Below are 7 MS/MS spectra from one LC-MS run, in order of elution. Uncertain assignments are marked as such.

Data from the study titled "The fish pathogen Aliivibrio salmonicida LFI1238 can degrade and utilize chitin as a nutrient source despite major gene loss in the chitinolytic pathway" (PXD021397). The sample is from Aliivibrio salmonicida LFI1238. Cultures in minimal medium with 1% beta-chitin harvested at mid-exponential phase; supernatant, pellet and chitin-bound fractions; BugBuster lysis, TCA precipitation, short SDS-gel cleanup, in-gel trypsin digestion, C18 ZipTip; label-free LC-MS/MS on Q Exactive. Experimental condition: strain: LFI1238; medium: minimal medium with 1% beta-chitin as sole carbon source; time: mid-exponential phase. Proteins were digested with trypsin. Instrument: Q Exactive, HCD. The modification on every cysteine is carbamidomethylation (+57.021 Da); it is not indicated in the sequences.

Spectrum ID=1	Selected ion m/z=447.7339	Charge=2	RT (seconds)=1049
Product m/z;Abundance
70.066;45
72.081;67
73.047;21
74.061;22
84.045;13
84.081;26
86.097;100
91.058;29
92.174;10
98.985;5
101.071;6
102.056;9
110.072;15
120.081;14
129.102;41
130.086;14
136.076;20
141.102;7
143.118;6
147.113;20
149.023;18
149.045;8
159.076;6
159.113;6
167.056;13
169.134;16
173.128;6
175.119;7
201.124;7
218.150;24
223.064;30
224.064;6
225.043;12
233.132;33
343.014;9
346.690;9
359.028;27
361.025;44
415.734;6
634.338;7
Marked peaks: 147.113 y1 +K, 218.150 y2 +A, 634.338 y6, 129.102 y1-H2O, 130.086 y1-NH3, 201.124 y2-NH3, 233.132 a2, 415.734 prec-CH4SO²⁺, 74.061 immonium T, 84.081 immonium K-NH3, 86.097 immonium L/I
Rank 1: M[+15.9949]ISLTDAK (prob. 0.65)

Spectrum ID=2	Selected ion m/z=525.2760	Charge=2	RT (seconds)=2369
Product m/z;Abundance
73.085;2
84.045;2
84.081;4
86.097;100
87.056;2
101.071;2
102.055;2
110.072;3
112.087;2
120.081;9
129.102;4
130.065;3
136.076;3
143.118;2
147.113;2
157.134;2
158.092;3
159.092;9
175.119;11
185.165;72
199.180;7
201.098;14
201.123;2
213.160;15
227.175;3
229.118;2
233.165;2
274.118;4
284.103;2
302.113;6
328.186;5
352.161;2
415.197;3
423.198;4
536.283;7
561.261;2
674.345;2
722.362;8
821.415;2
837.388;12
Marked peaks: -
Rank 1: none found

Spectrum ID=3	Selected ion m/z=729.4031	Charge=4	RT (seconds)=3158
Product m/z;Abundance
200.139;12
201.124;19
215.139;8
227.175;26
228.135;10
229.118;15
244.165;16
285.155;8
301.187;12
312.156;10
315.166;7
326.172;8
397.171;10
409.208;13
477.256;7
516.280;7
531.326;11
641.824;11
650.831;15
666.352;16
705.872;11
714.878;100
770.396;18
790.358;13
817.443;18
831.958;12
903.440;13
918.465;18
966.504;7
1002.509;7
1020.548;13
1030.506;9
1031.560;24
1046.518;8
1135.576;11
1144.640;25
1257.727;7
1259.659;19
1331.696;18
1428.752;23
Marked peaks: -
Rank 1: unknown

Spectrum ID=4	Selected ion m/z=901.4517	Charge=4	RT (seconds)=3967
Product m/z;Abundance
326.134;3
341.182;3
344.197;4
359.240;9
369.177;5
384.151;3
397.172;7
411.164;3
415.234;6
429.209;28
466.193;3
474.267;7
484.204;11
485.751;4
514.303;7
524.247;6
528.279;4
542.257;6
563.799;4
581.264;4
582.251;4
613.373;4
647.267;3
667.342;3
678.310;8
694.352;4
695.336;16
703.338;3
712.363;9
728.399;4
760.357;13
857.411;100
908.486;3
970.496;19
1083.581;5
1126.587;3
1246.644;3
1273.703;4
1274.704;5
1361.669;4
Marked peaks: -
Rank 1: no reliable match

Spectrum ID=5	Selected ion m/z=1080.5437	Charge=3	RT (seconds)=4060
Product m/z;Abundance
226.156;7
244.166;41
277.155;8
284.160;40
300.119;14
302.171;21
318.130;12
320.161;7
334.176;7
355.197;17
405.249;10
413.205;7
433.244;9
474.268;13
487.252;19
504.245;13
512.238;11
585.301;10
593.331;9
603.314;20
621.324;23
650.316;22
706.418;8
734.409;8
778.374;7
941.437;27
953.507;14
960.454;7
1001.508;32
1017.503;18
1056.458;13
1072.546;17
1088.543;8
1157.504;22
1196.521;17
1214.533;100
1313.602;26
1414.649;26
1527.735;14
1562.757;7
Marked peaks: -
Rank 1: unassigned

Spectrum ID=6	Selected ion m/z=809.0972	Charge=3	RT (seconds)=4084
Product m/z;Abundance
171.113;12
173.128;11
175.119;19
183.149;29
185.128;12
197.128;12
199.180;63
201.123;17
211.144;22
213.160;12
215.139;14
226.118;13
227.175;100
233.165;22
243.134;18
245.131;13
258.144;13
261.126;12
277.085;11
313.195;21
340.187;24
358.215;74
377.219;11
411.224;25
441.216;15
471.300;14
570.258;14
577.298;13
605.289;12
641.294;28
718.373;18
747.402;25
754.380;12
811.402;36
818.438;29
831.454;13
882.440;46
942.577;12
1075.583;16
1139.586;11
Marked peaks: -
Rank 1: unassigned

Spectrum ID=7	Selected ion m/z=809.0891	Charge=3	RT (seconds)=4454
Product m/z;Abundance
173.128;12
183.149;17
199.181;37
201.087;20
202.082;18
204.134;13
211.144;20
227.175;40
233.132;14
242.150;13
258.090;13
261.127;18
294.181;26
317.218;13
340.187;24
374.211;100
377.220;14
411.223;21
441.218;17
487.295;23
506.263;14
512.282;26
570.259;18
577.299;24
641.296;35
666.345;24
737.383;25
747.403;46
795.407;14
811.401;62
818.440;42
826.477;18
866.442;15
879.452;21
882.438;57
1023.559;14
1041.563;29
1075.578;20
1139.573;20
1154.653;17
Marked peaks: -
Rank 1: no reliable match
Part of the spectrum fits: IIM[+15.9949]LPLEASGLMGSIAGIAEM[+15.9949]FK (3+, m/z 808.76): 227.175 b2, 294.181 y2, 374.211 b3, 441.218 y3, 487.295 b4, 570.259 y4, 641.296 y5, 811.401 y7, 826.477 b7, 882.438 y8, 1041.563 b10, 1139.573 y11, 1154.653 b11